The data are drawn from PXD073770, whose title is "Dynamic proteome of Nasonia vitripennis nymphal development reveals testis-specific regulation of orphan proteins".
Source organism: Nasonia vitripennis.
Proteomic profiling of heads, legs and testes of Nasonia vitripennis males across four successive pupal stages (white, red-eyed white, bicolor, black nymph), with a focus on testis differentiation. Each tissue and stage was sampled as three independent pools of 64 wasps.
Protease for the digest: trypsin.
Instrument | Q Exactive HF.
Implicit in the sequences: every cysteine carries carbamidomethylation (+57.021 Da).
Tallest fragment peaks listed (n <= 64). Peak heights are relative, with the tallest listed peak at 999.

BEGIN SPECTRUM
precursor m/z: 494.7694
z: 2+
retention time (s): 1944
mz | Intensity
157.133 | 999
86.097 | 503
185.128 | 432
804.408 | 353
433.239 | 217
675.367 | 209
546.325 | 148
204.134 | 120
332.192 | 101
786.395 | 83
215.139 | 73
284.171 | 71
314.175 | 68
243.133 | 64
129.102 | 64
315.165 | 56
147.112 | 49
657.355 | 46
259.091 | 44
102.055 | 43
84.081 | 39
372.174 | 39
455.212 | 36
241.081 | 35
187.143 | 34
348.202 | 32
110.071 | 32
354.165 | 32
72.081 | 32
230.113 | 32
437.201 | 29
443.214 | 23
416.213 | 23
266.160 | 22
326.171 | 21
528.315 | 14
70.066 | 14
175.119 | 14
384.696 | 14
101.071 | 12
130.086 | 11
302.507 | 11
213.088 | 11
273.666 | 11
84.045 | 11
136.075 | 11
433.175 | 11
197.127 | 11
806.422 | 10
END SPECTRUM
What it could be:
- ALEELTQGK (confidence 0.99)
Chemical formula: C42H73N11O16; Calculated mass: 987.5237 Da; Precursor error: +0.6 ppm; Matched intensity: 90%; Backbone bonds with an ion: 7 of 8; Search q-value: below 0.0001; Source protein: ATP synthase F(0) complex subunit e, mitochondrial (100120143, A0A7M6UDK3); Residues: 75-83; Species: Nasonia vitripennis
Assigned peaks: 147.112 = y1 | 204.134 = y2 | 332.192 = y3 | 433.239 = y4 | 546.325 = y5 | 273.666 = y5²⁺ | 675.367 = y6 | 804.408 = y7 | 185.128 = b2 | 314.175 = b3 | 443.214 = b4 | 129.102 = y1-H2O | 130.086 = y1-NH3 | 315.165 = y3-NH3 | 416.213 = y4-NH3 | 528.315 = y5-H2O | 786.395 = y7-H2O | 157.133 = a2 | 187.143 = int LT-CO | 197.127 = int LT-H2O | 215.139 = int LT | 230.113 = int TQ | 241.081 = int EE-H2O | 243.133 = int LE | 259.091 = int EE | 354.165 = int LEE-H2O | 372.174 = int LEE | 84.045 = immonium E-H2O | 84.081 = immonium K-NH3 | 86.097 = immonium L/I | 101.071 = immonium Q | 102.055 = immonium E